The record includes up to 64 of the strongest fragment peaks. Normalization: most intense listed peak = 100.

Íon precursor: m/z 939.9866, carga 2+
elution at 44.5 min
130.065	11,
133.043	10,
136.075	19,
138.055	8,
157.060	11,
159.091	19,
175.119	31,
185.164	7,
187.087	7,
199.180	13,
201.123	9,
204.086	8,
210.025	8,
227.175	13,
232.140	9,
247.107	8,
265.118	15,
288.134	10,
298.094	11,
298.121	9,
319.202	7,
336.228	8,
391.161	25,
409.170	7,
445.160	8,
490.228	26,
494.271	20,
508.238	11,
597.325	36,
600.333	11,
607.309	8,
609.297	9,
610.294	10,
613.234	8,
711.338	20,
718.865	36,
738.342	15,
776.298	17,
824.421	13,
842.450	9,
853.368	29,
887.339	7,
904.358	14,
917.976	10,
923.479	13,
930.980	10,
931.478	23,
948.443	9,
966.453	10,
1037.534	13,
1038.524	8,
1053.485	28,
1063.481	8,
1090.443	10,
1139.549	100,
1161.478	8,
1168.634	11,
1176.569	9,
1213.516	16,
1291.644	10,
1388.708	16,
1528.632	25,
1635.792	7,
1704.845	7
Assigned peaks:
175.12 → y1
199.18 → a2
227.18 → b2
597.33 → y10^2
610.29 → y5
711.34 → y6
718.87 → y12^2
824.42 → y7
842.45 → b7
923.48 → y8
930.98 → p-18^2
931.48 → p-17^2
1037.53 → y9
1038.52 → b9-17
1168.63 → b10
1291.64 → y11-17
1635.79 → y14-17
1704.85 → b15
Candidate peptides:
1. LLTDQDRNVLTSNFSR - confident, 99%
Mods: none
Intensity explained: 30%
Bonds covered: 9 of 15
Order not fixed by the main ion series: T3-D4, Q5-D6, S12-S15

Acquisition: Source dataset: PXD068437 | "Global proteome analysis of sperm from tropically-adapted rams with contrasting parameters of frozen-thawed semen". The sample was sourced from Ovis aries. Sample conditions: strain: hair sheep. The digestion used trypsin. MS instrument: Q Exactive Plus.